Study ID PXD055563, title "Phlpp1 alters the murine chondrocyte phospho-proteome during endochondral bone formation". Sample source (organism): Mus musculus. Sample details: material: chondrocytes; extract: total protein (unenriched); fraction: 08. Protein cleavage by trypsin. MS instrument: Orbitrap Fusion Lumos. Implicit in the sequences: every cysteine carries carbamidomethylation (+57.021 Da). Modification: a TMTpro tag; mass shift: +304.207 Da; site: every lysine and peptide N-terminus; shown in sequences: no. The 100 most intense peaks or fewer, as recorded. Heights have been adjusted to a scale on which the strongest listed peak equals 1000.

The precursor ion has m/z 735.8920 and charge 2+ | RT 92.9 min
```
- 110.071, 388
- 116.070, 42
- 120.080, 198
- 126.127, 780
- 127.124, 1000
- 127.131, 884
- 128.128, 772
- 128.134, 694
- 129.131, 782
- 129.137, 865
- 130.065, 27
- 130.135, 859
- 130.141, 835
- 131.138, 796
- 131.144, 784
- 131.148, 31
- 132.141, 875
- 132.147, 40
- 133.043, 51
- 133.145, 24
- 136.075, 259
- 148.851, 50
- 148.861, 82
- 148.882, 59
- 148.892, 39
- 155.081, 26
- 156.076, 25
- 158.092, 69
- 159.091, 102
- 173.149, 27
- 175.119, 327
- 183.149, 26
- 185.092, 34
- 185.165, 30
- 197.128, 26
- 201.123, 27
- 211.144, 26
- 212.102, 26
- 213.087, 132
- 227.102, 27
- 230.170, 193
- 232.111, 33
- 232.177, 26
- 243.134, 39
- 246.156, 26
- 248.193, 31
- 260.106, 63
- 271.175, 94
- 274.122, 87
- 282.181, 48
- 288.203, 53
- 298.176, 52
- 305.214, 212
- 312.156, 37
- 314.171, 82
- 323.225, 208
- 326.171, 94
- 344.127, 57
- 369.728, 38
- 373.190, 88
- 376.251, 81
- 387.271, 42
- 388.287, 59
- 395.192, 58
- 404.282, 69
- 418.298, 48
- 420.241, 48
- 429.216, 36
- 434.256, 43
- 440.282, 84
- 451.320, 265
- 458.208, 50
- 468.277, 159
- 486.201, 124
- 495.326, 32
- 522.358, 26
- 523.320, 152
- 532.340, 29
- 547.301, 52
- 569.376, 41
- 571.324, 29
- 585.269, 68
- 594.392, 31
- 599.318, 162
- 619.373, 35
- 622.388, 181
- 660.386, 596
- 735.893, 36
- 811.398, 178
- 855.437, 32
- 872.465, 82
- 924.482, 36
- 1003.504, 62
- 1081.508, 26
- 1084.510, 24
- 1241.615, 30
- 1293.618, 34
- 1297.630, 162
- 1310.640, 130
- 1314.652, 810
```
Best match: YMPDICVIR
Match confidence: 99%
Also possible: -
Theoretical neutral mass: 1469.7695 Da
Error: -0.1 ppm
Intensity explained: 73%
Cleavages seen: 7 of 8
Protein match: Ubiquitin carboxyl-terminal hydrolase 9X (Usp9x, P70398)
Species: Mus musculus
Neutral mass: 1469.769 Da
Peak identities:
reporter: 126.127
reporter: 127.124
reporter: 127.131
reporter: 128.128
reporter: 128.134
reporter: 129.131
reporter: 129.137
reporter: 130.135
reporter: 130.141
reporter: 131.138
reporter: 131.144
reporter: 131.148
reporter: 132.141
reporter: 132.147
C(cam) immonium: 133.043
reporter: 133.145
Y immonium: 136.075
y1-NH3: 158.092
y1: 175.119
y2-NH3: 271.175
y2: 288.203
tag ion: 305.214
int(PDI): 326.171
int(MPD): 344.127
int(ICV): 373.190
y3: 387.271
a1: 440.282
b1: 468.277
int(PDIC): 486.201
y4: 547.301
a2: 571.324
int(PDICV): 585.269
b2: 599.318
y5: 660.386
precursor 2+: 735.893
b4: 811.398
y7-NH3: 855.437
y7: 872.465
b5: 924.482
y8: 1003.504
b6: 1084.510